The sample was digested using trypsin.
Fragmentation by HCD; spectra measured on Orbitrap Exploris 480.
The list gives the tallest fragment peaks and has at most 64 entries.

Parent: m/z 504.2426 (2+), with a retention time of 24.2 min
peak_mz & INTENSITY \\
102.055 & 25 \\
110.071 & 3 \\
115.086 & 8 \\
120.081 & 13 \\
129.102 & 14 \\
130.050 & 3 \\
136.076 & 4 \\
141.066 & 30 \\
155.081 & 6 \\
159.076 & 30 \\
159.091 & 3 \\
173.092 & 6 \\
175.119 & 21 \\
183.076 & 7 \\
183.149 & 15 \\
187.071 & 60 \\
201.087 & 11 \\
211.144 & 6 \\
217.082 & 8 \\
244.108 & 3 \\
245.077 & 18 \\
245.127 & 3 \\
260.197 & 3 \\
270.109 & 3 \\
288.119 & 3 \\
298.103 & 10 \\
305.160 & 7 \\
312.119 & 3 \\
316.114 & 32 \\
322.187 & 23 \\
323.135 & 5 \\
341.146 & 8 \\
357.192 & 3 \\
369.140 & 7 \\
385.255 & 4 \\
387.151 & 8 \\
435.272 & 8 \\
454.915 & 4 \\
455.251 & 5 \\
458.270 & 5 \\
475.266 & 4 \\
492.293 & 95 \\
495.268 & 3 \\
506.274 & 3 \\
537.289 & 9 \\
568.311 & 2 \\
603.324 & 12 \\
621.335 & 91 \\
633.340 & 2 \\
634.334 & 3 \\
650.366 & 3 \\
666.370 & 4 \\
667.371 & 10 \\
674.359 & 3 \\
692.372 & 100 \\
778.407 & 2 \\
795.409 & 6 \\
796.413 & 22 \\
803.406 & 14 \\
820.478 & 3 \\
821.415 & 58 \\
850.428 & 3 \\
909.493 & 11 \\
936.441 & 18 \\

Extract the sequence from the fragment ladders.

Precursor m/z 504.2426 at 2+ works out to 1006.471 Da neutral mass.

From a start of water plus a proton (19.018), the y ions read from the C-terminal end:
y1 175.119: +156.101 = R
y2 322.187: +147.068 = F
y3 435.272: +113.085 = L/I
y4 492.293: +57.021 = G
y5 621.335: +129.042 = E
y6 692.372: +71.037 = A
y7 821.415: +129.043 = E
y8 936.441: +115.026 = D
What remains between the final y ion and the whole peptide (MH+)? 71.04 = A

The b series is read from the N-terminus and starts from a proton (1.007):
b ion 187.071: +186.064 = a gap consistent with W, or A + D, or E + G
b ion 316.114: +129.043 = E
b ion 387.151: +71.037 = A

ADEAEGLFR matches; calculated mass 1006.472 Da. Telling L from I takes more than these masses.

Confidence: very strong, 99%
Peak annotations:
175.119  y1
322.187  y2
435.272  y3
492.293  y4
621.335  y5
692.372  y6
821.415  y7
936.441  y8
187.071  b2
316.114  b3
387.151  b4
305.160  y2-NH3
475.266  y4-NH3
603.324  y5-H2O
674.359  y6-H2O
803.406  y7-H2O
298.103  b3-H2O
369.140  b4-H2O
159.076  a2
288.119  a3
173.092  internal-EA-CO
183.076  internal-EA-H2O
201.087  internal-EA
217.082  internal-DE-CO
245.077  internal-DE
102.055  imm. E
120.081  imm. F